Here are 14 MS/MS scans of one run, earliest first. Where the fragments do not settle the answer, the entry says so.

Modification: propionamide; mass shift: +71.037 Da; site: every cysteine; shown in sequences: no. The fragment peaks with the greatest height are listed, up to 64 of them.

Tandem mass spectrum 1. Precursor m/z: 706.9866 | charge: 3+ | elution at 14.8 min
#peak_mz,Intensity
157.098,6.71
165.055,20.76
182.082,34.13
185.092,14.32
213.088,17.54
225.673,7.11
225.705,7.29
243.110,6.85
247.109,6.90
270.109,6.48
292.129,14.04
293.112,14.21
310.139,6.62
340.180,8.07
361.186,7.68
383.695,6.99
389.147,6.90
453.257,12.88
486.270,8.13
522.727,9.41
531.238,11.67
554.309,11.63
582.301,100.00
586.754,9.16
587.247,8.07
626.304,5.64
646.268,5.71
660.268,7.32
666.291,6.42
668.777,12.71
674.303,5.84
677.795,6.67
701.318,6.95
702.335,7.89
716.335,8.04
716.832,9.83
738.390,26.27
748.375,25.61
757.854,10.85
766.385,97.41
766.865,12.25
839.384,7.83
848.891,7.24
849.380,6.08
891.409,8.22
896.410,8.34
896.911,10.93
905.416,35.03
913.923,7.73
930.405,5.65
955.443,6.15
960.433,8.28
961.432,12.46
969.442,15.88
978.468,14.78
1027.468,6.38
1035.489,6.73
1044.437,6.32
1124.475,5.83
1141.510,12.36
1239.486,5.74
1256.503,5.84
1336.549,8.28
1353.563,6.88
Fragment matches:
| m/z | ion |
|---|---|
| 157.098 | int. PS-28 |
| 182.082 | y1 |
| 185.092 | int. PS |
| 213.088 | int. PD |
| 243.110 | int. NQ |
| 270.109 | int. PDG |
| 292.129 | y2-18 |
| 293.112 | y2-17 |
| 310.139 | y2 |
| 340.180 | b7(2+) |
| 383.695 | b8(2+) |
| 453.257 | b5 |
| 554.309 | a6 |
| 582.301 | b6 |
| 587.247 | y4 |
| 668.777 | y12-17(2+) |
| 701.318 | parent-17(3+) |
| 716.335 | b15(2+) |
| 716.832 | b15(2+) iso1 |
| 738.390 | a8 |
| 748.375 | b8-18 |
| 757.854 | b16-18(2+) |
| 766.385 | b8 |
| 766.865 | b16(2+) |
| 839.384 | b17-18(2+) |
| 896.410 | b18-18(2+) |
| 896.911 | b18-17(2+) |
| 905.416 | b18(2+) |
| 960.433 | b19-18(2+) |
| 961.432 | b10-17 |
| 969.442 | b19(2+) |
| 978.468 | b10 |
| 1035.489 | b11 |
| 1124.475 | y10-17 |
| 1141.510 | y10 |
| 1239.486 | y11-17 |
| 1256.503 | y11 |
| 1336.549 | y12-17 |
| 1353.563 | y12 |
Possible identities:
- RPGAAEPSPDGTTGHTYNQY (99%)

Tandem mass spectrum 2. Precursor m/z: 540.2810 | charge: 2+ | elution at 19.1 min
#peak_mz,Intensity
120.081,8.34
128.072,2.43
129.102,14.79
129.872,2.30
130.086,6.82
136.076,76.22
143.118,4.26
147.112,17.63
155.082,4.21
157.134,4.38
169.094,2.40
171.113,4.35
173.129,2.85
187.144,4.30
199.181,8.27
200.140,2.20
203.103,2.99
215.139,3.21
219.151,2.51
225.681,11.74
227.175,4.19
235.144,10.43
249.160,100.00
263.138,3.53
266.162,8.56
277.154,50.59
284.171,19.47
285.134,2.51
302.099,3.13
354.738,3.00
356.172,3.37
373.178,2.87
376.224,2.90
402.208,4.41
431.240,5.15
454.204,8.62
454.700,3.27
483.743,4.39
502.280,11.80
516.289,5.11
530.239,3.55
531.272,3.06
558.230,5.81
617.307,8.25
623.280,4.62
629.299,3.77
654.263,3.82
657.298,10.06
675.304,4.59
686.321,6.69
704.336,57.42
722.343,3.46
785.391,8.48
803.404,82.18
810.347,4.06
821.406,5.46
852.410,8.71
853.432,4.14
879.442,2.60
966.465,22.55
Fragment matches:
| m/z | ion |
|---|---|
| 120.081 | imm F |
| 129.102 | y1-18 |
| 130.086 | y1-17 |
| 136.076 | imm Y |
| 147.112 | y1 |
| 235.144 | int. YV-28 |
| 249.160 | a2 |
| 263.138 | int. YV |
| 266.162 | y2-18 |
| 277.154 | b2 |
| 284.171 | y2 |
| 285.134 | int. FH |
| 356.172 | int. AFH |
| 376.224 | b3 |
| 402.208 | y7(2+) |
| 431.240 | y3 |
| 483.743 | y8(2+) |
| 502.280 | y4 |
| 531.272 | parent-18(2+) |
| 617.307 | y5 |
| 686.321 | y6-18 |
| 704.336 | y6 |
| 785.391 | y7-18 |
| 803.404 | y7 |
| 966.465 | y8 |
Possible identities:
- LYVSDAFHK (99%)

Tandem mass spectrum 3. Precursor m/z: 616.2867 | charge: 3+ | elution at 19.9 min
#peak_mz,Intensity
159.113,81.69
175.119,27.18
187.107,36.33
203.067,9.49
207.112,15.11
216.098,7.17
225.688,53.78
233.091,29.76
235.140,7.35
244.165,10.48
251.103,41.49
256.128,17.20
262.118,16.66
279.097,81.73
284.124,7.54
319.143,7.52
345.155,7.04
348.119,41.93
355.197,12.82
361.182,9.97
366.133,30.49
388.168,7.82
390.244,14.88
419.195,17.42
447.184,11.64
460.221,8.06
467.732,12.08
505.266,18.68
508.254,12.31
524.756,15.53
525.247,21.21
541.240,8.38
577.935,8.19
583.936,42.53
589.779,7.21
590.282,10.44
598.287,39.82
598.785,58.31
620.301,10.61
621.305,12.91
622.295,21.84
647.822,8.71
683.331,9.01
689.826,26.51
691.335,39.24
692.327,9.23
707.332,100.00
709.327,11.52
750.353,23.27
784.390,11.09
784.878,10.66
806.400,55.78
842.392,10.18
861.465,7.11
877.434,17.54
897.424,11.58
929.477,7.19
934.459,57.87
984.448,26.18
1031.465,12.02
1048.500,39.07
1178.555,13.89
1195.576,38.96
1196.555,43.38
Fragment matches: none
Possible identities: no reliable match

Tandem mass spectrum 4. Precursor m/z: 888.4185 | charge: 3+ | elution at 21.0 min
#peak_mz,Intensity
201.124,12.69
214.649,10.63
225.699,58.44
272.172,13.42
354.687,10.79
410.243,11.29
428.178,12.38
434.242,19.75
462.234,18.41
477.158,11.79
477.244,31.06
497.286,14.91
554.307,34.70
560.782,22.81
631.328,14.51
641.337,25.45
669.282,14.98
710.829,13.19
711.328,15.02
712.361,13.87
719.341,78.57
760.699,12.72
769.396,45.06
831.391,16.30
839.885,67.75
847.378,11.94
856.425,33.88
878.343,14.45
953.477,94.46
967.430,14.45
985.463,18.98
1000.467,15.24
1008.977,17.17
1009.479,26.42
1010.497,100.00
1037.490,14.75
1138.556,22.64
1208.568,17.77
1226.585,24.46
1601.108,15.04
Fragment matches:
| m/z | ion |
|---|---|
| 272.172 | y2 |
| 428.178 | int. P[Oxidation]GEQ |
| 434.242 | a5 |
| 462.234 | b5 |
| 477.244 | y11(2+) |
| 497.286 | y5 |
| 554.307 | y6 |
| 560.782 | y13-18(2+) |
| 641.337 | y7 |
| 710.829 | y16-17(2+) |
| 711.328 | y16-17(2+) iso1 |
| 712.361 | y8 |
| 719.341 | y16(2+) |
| 769.396 | y9 |
| 831.391 | y19-17(2+) |
| 839.885 | y19(2+) |
| 856.425 | y10 |
| 953.477 | y11 |
| 985.463 | b11 |
| 1000.467 | y23-17(2+) |
| 1008.977 | y23(2+) |
| 1009.479 | y23(2+) iso1 |
| 1010.497 | y12 |
| 1037.490 | y24(2+) |
| 1138.556 | y13 |
| 1208.568 | b14-18 |
| 1226.585 | b14 |
Possible identities:
- GFSGLQGPPGSPGSP[Oxidation]GEQGPSGASGPAGPR (70%)

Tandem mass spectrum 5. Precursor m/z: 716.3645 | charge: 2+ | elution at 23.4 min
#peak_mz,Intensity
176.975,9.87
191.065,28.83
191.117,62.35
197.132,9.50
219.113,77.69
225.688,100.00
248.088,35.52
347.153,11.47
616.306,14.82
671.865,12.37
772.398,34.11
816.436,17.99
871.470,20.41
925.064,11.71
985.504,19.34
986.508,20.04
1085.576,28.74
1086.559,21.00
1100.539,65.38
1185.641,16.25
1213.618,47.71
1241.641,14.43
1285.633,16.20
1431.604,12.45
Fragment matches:
| m/z | ion |
|---|---|
| 191.065 | y2 |
| 191.117 | a2 |
| 219.113 | b2 |
| 248.088 | y3 |
| 347.153 | y4 |
| 772.398 | y8 |
| 816.436 | b7 |
| 871.470 | y9 |
| 985.504 | y10 |
| 986.508 | y10 iso1 |
| 1085.576 | b10 |
| 1100.539 | y11 |
| 1213.618 | y12 |
Possible identities:
- FALDNVRPATVGGD (99%)

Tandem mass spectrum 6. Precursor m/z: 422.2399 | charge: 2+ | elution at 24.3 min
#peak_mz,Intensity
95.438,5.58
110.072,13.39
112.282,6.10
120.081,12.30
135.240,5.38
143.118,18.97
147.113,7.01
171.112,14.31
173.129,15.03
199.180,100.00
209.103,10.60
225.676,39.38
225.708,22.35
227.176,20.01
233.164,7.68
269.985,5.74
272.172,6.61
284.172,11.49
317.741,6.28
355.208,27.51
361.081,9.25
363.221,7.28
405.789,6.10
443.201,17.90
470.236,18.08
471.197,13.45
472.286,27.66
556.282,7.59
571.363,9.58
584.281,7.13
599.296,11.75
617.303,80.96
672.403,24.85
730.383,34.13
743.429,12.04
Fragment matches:
| m/z | ion |
|---|---|
| 110.072 | imm H |
| 120.081 | imm F |
| 147.113 | y1 |
| 199.180 | a2 |
| 209.103 | int. AH |
| 227.176 | b2 |
| 284.172 | y2 |
| 355.208 | y3 |
| 470.236 | y4 |
| 471.197 | int. FDAH |
| 599.296 | y5-18 |
| 617.303 | y5 |
| 730.383 | y6 |
Possible identities:
- LLFDAHK (99%)

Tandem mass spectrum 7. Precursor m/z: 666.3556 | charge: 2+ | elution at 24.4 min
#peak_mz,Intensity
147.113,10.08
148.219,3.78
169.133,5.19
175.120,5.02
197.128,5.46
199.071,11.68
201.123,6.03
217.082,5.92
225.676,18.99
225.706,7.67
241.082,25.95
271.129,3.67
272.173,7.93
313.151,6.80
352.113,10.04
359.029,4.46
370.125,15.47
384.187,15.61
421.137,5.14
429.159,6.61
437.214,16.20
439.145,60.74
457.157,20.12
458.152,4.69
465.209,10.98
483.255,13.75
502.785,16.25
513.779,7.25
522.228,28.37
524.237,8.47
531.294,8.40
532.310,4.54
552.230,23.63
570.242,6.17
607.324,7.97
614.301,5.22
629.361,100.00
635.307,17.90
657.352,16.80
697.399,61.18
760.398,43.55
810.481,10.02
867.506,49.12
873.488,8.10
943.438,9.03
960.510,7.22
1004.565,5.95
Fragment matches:
| m/z | ion |
|---|---|
| 175.120 | y1 |
| 271.129 | b2 |
| 272.173 | y2 |
| 313.151 | int. PTN |
| 437.214 | a4 |
| 465.209 | b4 |
| 502.785 | y9(2+) |
| 522.228 | b5 |
| 531.294 | y10(2+) |
| 607.324 | a6 |
| 635.307 | b6 |
| 657.352 | parent-18(2+) |
| 697.399 | y6 |
| 810.481 | y7 |
| 867.506 | y8 |
| 1004.565 | y9 |
Possible identities:
- [Formyl]-LEGHGLPTNLPR (85%)

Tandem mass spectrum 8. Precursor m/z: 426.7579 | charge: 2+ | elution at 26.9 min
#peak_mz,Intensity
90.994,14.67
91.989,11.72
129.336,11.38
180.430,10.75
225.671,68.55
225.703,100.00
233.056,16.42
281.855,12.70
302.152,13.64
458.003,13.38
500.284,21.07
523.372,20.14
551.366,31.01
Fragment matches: none
Possible identities: not identified

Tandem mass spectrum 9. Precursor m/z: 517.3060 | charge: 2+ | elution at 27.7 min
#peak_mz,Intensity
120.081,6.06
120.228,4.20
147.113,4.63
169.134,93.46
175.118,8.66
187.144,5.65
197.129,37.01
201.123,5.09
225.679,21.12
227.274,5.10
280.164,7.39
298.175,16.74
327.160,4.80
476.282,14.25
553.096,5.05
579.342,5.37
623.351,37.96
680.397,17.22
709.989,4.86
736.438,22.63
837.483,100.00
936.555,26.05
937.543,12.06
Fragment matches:
| m/z | ion |
|---|---|
| 120.081 | imm F |
| 169.134 | a2 |
| 175.118 | y1 |
| 197.129 | b2 |
| 201.123 | int. VT |
| 280.164 | b3-18 |
| 298.175 | b3 |
| 476.282 | y4 |
| 623.351 | y5 |
| 736.438 | y6 |
| 837.483 | y7 |
| 936.555 | y8 |
Possible identities:
- PVTLFSLTR (99%)

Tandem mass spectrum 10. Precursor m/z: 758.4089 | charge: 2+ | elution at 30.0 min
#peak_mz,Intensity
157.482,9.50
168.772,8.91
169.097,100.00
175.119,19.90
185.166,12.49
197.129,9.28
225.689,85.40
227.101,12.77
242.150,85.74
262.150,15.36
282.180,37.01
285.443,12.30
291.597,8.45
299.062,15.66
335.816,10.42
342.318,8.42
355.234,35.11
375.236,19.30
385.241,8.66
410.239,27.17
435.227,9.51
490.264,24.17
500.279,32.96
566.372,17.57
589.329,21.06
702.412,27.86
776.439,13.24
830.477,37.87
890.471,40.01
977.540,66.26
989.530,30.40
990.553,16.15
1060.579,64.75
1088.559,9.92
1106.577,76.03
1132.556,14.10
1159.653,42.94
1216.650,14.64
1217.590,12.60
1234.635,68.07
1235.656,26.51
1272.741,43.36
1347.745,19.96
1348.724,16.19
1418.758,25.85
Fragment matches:
| m/z | ion |
|---|---|
| 169.097 | b2 |
| 175.119 | y1 |
| 242.150 | int. LQ |
| 262.150 | y2 |
| 282.180 | b3 |
| 375.236 | y3 |
| 410.239 | b4 |
| 490.264 | y4 |
| 589.329 | y5 |
| 702.412 | y6 |
| 830.477 | y7 |
| 977.540 | y8 |
| 1088.559 | y9-18 |
| 1106.577 | y9 |
| 1234.635 | y10 |
| 1418.758 | y12 |
Possible identities:
- PALQEFQLVDLSR (99%)

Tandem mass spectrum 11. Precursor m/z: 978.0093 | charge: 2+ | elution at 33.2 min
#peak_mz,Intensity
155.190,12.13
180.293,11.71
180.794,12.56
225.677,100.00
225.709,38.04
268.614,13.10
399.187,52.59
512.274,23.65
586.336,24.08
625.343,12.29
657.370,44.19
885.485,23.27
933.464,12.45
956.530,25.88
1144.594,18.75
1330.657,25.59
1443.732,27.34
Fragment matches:
| m/z | ion |
|---|---|
| 399.187 | b4 |
| 512.274 | b5 |
| 586.336 | y5 |
| 625.343 | b6 |
| 657.370 | y6 |
| 885.485 | y8 |
| 956.530 | y9 |
| 1144.594 | y11 |
| 1330.657 | y13 |
| 1443.732 | y14 |
Possible identities:
- [Formyl]-SSPVIIDASTAIDAPSNLR (40%)

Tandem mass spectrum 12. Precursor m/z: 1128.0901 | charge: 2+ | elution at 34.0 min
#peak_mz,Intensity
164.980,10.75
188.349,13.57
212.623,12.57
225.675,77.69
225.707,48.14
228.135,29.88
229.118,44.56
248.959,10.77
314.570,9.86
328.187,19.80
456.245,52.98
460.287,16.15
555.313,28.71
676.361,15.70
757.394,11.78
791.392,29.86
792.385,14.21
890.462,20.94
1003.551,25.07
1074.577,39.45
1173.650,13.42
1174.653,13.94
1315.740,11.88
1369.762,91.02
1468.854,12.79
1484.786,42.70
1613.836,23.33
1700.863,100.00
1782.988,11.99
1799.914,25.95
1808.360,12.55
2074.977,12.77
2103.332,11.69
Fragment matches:
| m/z | ion |
|---|---|
| 228.135 | int. VQ |
| 229.118 | b2 |
| 328.187 | b3 |
| 456.245 | b4 |
| 460.287 | y4 |
| 555.313 | b5 |
| 676.361 | y6 |
| 791.392 | y7 |
| 890.462 | y8 |
| 1003.551 | y9 |
| 1074.577 | y10 |
| 1173.650 | y11 |
| 1174.653 | y11 iso1 |
| 1369.762 | y13 |
| 1484.786 | y14 |
| 1613.836 | y15 |
| 1700.863 | y16 |
| 1799.914 | y17 |
Possible identities:
- VEVQVSEDPVVALVDTDATLR (99%)

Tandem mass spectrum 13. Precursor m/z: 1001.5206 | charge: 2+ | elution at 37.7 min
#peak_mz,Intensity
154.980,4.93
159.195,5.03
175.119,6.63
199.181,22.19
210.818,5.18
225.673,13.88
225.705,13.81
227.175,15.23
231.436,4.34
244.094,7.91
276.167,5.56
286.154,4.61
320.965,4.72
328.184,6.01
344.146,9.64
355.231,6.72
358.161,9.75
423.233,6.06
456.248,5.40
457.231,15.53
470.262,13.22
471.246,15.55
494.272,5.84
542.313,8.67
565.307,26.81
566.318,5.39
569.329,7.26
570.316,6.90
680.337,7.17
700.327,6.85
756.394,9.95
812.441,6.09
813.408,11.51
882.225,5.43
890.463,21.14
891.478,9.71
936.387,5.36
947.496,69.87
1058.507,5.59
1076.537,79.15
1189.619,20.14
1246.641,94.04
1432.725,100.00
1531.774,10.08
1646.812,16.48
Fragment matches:
| m/z | ion |
|---|---|
| 175.119 | y1 |
| 199.181 | a2 |
| 227.175 | b2 |
| 244.094 | int. QD |
| 276.167 | y2 |
| 286.154 | int. VW |
| 355.231 | b3 |
| 423.233 | y3 |
| 456.248 | int. IQDV |
| 470.262 | b4 |
| 494.272 | y4 |
| 565.307 | y5 |
| 569.329 | b5 |
| 680.337 | y6 |
| 812.441 | b7 |
| 890.463 | y8 |
| 947.496 | y9 |
| 1076.537 | y10 |
| 1189.619 | y11 |
| 1246.641 | y12 |
| 1432.725 | y13 |
| 1531.774 | y14 |
| 1646.812 | y15 |
Possible identities:
- LIQDVWGIEGPIDAAFTR isolated at M+1 (60%)
- LIQ[Deamidated]DVWGIEGPIDAAFTR (30%)
The 1 Da shift has two readings: isotope or deamidation.

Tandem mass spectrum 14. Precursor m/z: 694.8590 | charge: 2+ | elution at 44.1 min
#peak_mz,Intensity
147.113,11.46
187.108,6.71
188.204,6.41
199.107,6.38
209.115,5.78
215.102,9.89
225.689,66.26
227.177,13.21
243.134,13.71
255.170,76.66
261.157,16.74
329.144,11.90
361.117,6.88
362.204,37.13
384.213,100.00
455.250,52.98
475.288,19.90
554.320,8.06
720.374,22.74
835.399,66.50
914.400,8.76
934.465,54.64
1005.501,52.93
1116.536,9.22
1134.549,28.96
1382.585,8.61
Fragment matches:
| m/z | ion |
|---|---|
| 147.113 | y1 |
| 187.108 | int. VD-28 |
| 215.102 | int. VD |
| 227.177 | a2 |
| 243.134 | int. IE |
| 255.170 | b2 |
| 261.157 | y2 |
| 329.144 | int. VDN |
| 361.117 | int. DNM |
| 362.204 | y3 |
| 384.213 | b3 |
| 455.250 | b4 |
| 475.288 | y4 |
| 554.320 | b5 |
| 720.374 | y6 |
| 835.399 | y7 |
| 934.465 | y8 |
| 1005.501 | y9 |
| 1116.536 | y10-18 |
| 1134.549 | y10 |
Possible identities:
- [Formyl]-LIEAVDNMLTNK (90%)

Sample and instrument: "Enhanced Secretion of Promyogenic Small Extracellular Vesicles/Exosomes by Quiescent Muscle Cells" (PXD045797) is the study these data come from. The sample derives from Mus musculus. The sample: strain: C2C12A2 myoblast subclone; material: small extracellular vesicles (exosomes) from culture supernatant; extract: ultracentrifugation exosome pellet, SDS-PAGE in-gel trypsin digest. Digestion enzyme: trypsin. Fragmentation was carried out by HCD, with Orbitrap Exploris 240 as the instrument.